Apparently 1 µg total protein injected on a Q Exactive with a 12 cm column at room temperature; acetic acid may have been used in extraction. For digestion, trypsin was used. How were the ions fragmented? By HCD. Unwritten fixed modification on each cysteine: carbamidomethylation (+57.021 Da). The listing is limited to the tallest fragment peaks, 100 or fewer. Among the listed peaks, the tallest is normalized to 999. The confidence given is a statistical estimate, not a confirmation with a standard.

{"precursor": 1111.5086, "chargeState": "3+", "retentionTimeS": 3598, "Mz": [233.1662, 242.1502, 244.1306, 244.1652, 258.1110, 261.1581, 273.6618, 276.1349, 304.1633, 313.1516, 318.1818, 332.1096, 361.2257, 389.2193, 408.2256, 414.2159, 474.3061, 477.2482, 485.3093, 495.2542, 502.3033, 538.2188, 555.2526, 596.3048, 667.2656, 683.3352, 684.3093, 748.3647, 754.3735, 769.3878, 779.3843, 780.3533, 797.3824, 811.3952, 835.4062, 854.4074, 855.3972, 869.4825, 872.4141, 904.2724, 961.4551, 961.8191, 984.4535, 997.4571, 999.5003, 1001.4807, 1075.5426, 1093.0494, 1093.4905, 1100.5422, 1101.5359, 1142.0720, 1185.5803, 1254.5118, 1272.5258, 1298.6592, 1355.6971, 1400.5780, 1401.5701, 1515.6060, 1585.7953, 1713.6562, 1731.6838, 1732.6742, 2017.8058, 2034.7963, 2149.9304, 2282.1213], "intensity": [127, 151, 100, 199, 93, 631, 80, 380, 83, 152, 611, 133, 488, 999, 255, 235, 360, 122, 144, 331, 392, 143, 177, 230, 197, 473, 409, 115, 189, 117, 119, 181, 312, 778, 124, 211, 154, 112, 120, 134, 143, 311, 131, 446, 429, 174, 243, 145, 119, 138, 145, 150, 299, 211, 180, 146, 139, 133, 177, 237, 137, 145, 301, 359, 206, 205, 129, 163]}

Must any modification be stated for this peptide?
Negative.

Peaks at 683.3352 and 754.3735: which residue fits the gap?
The distance between the peaks is 71.0383, which fits the residue mass of alanine (A), 71.0371.

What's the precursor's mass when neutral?
M = (m/z − 1.00728) × 3 = 3331.504 Da.

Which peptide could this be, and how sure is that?
IFGAIPQSNQEIGFVSEDECNGEGASTSFNK
Reliability: 0.99

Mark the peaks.
408.2256	y3
495.2542	y4
596.3048	y5
683.3352	y6
754.3735	y7
811.3952	y8
997.4571	y10
1400.5780	y13
1515.6060	y14
1731.6838	y16
261.1581	b2
318.1818	b3
389.2193	b4
502.3033	b5
1185.5803	b11
1298.6592	b12
1355.6971	b13
244.1306	y2-NH3
477.2482	y4-H2O
1093.4905	y11-H2O
1254.5118	y12-NH3
1713.6562	y16-H2O
2017.8058	y19-NH3
233.1662	a2
361.2257	a4
474.3061	a5
242.1502	internal-GAI
258.1110	internal-QE
276.1349	internal-FGA
304.1633	internal-GFV
313.1516	internal-PQS
332.1096	internal-SED
555.2526	internal-PQSNQ
1401.5701	y13 13C
1732.6742	y16 13C

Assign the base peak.
The identity of the m/z 389.2193 peak is b4: the first 4 residues (IFGA), charge 1+.